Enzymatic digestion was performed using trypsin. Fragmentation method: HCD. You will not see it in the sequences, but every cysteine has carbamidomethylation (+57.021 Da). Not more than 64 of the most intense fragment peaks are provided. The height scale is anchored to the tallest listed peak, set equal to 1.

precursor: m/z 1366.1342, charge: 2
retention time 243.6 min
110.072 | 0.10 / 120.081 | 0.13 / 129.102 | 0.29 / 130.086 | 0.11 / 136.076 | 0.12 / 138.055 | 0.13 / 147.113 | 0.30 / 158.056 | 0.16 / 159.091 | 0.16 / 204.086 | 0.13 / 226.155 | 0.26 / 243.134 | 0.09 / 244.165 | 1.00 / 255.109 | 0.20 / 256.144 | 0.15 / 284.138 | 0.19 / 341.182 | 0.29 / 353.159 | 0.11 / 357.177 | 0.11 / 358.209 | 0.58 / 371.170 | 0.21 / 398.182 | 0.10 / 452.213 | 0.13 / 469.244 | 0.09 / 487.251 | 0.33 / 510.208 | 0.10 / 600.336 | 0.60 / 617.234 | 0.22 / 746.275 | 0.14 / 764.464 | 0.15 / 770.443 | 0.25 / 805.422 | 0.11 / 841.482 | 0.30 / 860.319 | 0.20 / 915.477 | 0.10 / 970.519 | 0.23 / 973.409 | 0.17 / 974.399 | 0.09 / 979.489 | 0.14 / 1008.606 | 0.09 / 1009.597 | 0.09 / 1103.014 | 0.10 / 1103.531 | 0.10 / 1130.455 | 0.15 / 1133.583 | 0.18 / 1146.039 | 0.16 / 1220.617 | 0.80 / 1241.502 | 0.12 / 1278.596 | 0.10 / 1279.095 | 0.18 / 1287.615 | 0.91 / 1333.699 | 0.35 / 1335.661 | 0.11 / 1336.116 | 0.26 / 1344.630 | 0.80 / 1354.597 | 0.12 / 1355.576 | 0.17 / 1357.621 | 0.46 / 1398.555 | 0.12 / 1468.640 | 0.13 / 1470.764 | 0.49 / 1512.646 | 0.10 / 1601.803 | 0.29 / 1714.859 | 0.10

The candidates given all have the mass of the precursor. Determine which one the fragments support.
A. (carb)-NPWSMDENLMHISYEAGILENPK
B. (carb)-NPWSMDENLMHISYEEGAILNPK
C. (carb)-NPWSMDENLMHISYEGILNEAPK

A.

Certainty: 0.99
Fragment annotation: 244.165 -> y2; 1287.615 -> y22^2+; 1220.617 -> y11; 600.336 -> y5; 358.209 -> y3; 1470.764 -> y13; 1357.621 -> p-NH3^2+; 1333.699 -> y12; 487.251 -> y4; 147.113 -> y1; 841.482 -> y8; 1601.803 -> y14; 341.182 -> y3-NH3; 129.102 -> y1-H2O; 226.155 -> y2-H2O; 770.443 -> y7; 970.519 -> y9; 371.170 -> internal PWS; 255.109 -> b2; 284.138 -> internal PW; 1133.583 -> y10; 1279.095 -> y22-NH3^2+; 158.056 -> b1; 159.091 -> W immonium; 1146.039 -> y20^2+; 1130.455 -> b9; 256.144 -> internal PW-CO; 979.489 -> y17^2+; 136.076 -> Y immonium; 1398.555 -> b11; 130.086 -> y1-NH3; 357.177 -> internal ENL; 353.159 -> internal PWS-H2O; 1278.596 -> y22-H2O^2+; 510.208 -> b4-H2O; 110.072 -> H immonium; 243.134 -> internal LE; 469.244 -> y4-H2O